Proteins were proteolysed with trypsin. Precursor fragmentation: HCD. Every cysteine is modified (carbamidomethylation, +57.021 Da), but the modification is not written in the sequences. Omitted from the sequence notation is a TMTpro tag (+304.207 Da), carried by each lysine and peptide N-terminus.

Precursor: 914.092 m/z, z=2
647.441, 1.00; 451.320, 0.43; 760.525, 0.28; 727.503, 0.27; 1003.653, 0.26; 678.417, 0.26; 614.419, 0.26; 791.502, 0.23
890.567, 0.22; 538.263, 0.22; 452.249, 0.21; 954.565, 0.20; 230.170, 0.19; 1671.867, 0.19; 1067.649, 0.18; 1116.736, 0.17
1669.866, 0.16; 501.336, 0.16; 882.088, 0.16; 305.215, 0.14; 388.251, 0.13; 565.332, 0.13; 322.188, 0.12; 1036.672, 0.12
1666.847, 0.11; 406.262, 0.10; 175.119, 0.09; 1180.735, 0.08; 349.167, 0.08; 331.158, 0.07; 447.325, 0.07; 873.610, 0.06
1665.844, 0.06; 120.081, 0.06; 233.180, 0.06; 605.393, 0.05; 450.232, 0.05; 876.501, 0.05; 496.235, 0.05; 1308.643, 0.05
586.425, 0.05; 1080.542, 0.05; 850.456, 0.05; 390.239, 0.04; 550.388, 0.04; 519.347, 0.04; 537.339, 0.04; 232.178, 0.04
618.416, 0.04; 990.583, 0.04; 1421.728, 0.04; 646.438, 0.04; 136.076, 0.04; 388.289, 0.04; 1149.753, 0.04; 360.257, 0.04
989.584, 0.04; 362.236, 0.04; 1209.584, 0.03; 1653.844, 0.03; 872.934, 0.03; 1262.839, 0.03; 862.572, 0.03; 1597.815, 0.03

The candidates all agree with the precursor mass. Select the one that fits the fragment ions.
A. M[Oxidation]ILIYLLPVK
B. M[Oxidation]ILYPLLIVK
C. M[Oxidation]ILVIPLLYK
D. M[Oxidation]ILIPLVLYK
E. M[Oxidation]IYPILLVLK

The answer is M[Oxidation]ILIYLLPVK, option A.

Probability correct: 99%
Ion assignments: 136.08 imm. Y; 305.22 tag ion; 390.24 LIY internal; 451.32 y1; 452.25 b1; 501.34 b2-64; 537.34 a2; 550.39 y2; 565.33 b2; 614.42 b3-64; 647.44 y3; 678.42 b3; 727.50 b4-64; 760.53 y4; 791.50 b4; 873.61 y5; 882.09 parent-64(2+); 890.57 b5-64; 954.57 b5; 1003.65 b6-64; 1036.67 y6; 1067.65 b6; 1116.74 b7-64; 1149.75 y7; 1180.74 b7; 1262.84 y8
Another precursor seems to contribute: TIVEELLADSEFR (2+), giving 175.12 y1; 322.19 y2; 519.35 b2; 538.26 y4; 618.42 b3; 876.50 b5; 989.58 b6